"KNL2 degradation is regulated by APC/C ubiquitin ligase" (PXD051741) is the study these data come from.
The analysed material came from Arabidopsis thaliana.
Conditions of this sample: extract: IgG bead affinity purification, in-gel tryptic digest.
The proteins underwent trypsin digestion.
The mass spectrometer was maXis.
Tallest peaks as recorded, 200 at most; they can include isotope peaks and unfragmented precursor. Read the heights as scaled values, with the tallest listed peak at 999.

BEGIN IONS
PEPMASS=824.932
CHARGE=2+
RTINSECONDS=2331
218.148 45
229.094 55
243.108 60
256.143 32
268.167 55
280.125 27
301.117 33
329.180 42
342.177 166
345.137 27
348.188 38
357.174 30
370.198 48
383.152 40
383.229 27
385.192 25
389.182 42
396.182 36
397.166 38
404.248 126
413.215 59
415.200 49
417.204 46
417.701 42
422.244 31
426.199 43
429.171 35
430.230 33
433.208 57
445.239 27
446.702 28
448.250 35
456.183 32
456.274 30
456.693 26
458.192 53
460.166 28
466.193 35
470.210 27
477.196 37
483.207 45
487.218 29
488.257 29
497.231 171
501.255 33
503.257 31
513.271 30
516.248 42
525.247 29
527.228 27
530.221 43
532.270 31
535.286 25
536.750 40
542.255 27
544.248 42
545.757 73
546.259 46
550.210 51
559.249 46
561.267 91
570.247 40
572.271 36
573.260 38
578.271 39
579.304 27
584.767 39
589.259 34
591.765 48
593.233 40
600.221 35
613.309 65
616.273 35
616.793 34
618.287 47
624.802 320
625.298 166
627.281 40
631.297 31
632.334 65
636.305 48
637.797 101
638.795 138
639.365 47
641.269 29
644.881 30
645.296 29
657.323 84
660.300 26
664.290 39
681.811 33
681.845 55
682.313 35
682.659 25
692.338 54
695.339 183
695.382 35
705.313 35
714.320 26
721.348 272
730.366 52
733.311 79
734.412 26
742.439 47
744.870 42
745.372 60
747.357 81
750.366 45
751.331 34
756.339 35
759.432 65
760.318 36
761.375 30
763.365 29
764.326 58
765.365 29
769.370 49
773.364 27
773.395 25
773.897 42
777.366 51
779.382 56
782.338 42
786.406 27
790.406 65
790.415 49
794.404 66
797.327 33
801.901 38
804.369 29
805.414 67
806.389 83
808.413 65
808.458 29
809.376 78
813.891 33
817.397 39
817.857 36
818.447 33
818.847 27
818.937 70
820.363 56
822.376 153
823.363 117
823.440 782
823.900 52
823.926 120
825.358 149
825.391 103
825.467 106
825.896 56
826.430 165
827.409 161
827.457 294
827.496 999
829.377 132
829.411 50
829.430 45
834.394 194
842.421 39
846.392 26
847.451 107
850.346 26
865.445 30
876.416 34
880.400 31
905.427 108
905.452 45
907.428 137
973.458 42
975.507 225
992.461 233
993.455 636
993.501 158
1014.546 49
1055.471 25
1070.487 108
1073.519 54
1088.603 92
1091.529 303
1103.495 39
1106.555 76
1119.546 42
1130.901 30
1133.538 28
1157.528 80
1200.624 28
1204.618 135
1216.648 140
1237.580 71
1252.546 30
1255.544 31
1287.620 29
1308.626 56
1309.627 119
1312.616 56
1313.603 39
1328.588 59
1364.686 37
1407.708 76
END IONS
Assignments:
| m/z | ion |
|---|---|
| 218.148 | y_2 +AK |
| 404.248 | y_4 +SV |
| 847.451 | y_8 |
| 975.507 | y_9 +Q |
| 488.257 | y_9^2+ |
| 1088.603 | y_10 +I |
| 1216.648 | y_11 +Q |
| 433.208 | b_4 |
| 561.267 | b_5 +Q |
| 829.430 | y_8-H2O |
| 730.366 | y_13-NH3^2+ |
| 268.167 | b_3-H2O |
| 415.200 | b_4-H2O |
| 544.248 | b_5-NH3 |
| 657.323 | b_6-NH3 |
Call: ATLM[Oxidation]QIQNDTISVAK
Probability: 90%
Monoisotopic mass: 1647.8502 Da
Share of listed intensity explained: 9%
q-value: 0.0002
Measured neutral mass: 1647.849 Da
Order not fixed by the main ion series: A1-M4, N8-I11, S12-V13, A14-K15